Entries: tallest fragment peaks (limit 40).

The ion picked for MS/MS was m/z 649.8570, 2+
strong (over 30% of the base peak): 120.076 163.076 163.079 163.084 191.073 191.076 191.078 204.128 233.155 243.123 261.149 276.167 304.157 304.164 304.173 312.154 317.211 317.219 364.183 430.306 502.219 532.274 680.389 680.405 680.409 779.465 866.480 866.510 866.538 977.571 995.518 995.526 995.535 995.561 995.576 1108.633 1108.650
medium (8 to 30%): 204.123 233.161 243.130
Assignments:
317.22: y3 +LGK
430.31: y4 +L
680.41: y6 +SY
779.47: y7 +V
866.51: y8 +S
995.54: y9 +E
1108.63: y10 +L
191.08: b1 +(carb)-F
304.16: b2 +L
163.08: a1
276.17: a2
First choice: (carb)-FLESVSYLLGK (medium)

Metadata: Source species: Chlamydomonas reinhardtii. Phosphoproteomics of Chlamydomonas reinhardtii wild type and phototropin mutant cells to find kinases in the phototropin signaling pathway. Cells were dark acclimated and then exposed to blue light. Protease used: trypsin. These spectra were measured on TripleTOF 5600.